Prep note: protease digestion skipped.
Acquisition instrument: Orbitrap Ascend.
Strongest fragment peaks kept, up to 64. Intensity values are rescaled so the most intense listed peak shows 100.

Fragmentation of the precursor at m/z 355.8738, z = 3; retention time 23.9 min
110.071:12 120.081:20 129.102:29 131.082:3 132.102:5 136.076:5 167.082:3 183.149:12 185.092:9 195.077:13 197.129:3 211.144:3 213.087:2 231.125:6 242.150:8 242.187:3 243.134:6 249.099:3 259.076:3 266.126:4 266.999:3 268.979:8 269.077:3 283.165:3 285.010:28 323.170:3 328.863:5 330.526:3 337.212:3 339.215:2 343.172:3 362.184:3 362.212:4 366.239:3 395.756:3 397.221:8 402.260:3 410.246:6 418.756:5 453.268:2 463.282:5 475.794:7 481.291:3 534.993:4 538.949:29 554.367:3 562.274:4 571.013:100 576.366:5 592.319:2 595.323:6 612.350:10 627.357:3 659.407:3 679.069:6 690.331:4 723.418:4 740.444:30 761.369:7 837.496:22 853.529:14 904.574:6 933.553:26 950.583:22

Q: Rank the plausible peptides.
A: DPLKSKHQL
Assignment confidence: firm, 99%

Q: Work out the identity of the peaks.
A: imm H at 110.071, y1 at 132.102, a2 at 185.092, b2-H2O at 195.077, b2 at 213.087, y2-H2O at 242.150, y2-NH3 at 243.134, y6-NH3^2 at 362.212, y3 at 397.221, y7-NH3^2 at 418.756, y8^2 at 475.794, KSKH internal at 481.291, PLKSK internal at 554.367, y5-NH3 at 595.323, y5 at 612.350, y6-NH3 at 723.418, y6 at 740.444, y7 at 853.529, y8-NH3 at 933.553, y8 at 950.583

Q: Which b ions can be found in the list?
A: b2.

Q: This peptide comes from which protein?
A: Calpain-7 (CAPN7, Q9Y6W3), residues 77 to 85.

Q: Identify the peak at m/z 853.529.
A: The peak at m/z 853.529 is the ion y7, which here means the last 7 residues (LKSKHQL), charge 1+.